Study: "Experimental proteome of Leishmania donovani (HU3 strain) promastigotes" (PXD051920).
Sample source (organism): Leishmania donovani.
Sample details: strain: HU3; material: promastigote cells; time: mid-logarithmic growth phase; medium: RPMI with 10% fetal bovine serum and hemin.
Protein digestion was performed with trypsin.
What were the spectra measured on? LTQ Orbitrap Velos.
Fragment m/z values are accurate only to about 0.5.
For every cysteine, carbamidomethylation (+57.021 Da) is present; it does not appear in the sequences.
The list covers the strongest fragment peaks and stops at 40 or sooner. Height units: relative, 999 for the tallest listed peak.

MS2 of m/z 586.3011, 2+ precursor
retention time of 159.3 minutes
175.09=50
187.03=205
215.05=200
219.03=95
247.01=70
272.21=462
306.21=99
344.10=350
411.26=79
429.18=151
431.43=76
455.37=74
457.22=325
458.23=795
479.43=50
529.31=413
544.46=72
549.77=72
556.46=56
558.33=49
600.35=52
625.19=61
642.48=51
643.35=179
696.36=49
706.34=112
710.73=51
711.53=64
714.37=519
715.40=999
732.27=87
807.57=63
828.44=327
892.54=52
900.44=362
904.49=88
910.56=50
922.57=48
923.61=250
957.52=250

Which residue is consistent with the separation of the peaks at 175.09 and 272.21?
Delta = 97.12; match: proline (P) (residue mass 97.05).

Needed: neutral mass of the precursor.
1170.588 Da, from (m/z − 1.00728) × 2.

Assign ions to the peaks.
175.09: y1, 272.21: y2, 458.23: y3, 529.31: y4, 715.40: y5, 828.44: y6, 957.52: y7, 479.43: y7++, 215.05: b2, 344.10: b3, 457.22: b4, 643.35: b5, 714.37: b6, 900.44: b7, 625.19: b5-H2O, 696.36: b6-H2O, 187.03: a2, 429.18: a4

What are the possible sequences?
DVEIWAWPR - almost certain, 99%

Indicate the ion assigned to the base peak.
The peak at m/z 715.40 comes from y5, that is, the last 5 residues (WAWPR), charge 1+.

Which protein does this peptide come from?
glycine--tRNA ligase (LdCL_360047300, A0A3Q8IPA6), residues 265 to 273; number of other genes with the same peptide: 2.

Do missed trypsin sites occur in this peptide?
Zero missed sites.